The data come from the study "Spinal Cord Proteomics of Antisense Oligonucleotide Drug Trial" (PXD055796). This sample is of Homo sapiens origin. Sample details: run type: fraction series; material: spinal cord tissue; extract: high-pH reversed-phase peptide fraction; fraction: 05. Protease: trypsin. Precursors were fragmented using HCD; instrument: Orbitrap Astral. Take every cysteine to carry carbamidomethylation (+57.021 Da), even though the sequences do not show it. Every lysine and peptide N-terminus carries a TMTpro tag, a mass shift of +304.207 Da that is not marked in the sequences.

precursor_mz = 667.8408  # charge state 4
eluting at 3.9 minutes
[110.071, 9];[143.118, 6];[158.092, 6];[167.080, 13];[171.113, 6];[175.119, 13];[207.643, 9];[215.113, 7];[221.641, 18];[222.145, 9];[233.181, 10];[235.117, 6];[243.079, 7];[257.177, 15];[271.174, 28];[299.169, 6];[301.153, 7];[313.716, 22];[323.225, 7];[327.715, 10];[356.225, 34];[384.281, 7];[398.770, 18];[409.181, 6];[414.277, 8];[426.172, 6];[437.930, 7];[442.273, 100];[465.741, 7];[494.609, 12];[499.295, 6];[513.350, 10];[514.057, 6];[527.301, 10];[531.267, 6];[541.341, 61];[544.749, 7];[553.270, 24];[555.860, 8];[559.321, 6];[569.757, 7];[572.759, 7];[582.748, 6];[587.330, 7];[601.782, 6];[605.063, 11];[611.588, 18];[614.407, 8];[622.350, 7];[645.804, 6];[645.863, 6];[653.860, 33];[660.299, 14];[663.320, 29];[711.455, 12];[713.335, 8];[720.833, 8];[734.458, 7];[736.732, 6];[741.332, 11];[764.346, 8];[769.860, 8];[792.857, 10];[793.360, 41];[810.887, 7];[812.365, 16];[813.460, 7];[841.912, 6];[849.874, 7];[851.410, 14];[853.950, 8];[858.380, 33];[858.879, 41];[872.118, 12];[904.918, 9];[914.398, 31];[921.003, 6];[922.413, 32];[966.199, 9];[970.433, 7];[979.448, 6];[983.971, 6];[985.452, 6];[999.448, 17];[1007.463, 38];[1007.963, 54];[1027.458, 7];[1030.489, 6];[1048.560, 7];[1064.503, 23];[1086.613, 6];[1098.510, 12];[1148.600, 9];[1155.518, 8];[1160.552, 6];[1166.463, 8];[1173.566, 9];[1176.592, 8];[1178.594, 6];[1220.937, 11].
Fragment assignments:
ion	m/z
y1	175.119
y5	553.270
y7	741.332
y8	812.365
y10	1027.458
y11	1098.510
y12	1155.518
y14 2+	713.335
y17 2+	858.879
y19 2+	979.448
y20 2+	1007.963
y21 2+	1064.503
b1	442.273
b1 2+	221.641
b2	541.341
b2 2+	271.174
b3 2+	327.715
b4	711.455
b4 2+	356.225
b9 2+	622.350
y1-NH3	158.092
y2-NH3	215.113
y9-H2O	922.413
y12-NH3 2+	569.757
y17-H2O 2+	849.874
y18-NH3 2+	914.398
y19-H2O 2+	970.433
y20-NH3 2+	999.448
a1	414.277
a2	513.350
internal-IG-CO	143.118
internal-IG	171.113
internal-GLQ	299.169
imm H	110.071
b1 2+ iso1	222.145
Ranked matches:
1. HVIGLQM[+15.9949]GSNRGASQAGMTGYGR	99%
Modified residues: oxidation on M7 | Chemical formula: C104[13C]7H183N35[15N]2O35S2 | Calculated mass: 2667.3294 Da | Mass error: +1.7 ppm | Matched intensity: 49% | Bond coverage: 13 of 22 | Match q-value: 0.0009 | Protein: Transgelin (TAGLN, Q01995) | Position in protein: 173-195 | Taxon: Homo sapiens | Measured neutral mass: 2667.334 Da | Order taken from the database: L5-Q6, M7-S9, N10-R11, S14-Q15, G17-M18, T19-G22